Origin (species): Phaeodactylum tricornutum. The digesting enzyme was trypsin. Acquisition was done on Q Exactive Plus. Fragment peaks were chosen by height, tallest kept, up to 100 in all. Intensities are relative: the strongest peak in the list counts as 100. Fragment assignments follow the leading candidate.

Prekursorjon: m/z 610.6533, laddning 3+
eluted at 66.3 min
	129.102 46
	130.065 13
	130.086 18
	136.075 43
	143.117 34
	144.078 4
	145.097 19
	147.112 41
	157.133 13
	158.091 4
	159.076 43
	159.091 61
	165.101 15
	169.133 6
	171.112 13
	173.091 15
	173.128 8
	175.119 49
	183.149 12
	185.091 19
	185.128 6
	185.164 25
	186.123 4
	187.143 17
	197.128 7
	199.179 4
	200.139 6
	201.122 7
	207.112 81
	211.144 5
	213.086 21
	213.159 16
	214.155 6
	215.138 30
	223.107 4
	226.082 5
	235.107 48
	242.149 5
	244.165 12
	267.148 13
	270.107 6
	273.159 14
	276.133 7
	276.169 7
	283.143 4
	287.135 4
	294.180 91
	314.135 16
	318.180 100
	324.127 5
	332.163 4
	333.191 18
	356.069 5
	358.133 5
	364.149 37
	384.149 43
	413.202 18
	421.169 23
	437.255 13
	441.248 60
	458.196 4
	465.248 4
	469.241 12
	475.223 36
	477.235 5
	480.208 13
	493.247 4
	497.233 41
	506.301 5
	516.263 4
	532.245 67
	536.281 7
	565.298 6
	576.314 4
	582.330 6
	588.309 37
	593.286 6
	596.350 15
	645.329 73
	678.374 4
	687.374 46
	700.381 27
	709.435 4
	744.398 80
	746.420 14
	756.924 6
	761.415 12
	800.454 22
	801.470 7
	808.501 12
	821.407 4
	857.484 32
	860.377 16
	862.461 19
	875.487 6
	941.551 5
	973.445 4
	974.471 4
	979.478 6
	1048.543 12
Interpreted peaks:
* 175.119 = y1
* 475.223 = y3
* 532.245 = y4
* 645.329 = y5
* 744.398 = y6
* 857.484 = y7
* 235.107 = b2
* 364.149 = b3
* 477.235 = b4
* 860.377 = b8
* 158.091 = y1-NH3
* 458.196 = y3-NH3
* 207.112 = a2
* 270.107 = PDG internal
* 358.133 = GNE(cam) internal
* 384.149 = PDGN internal
* 497.233 = PDGNI internal
Top hit: SFELPDGNIIVIGNE(cam)R - fair, 70%
Precursor neutral mass: 1828.938 Da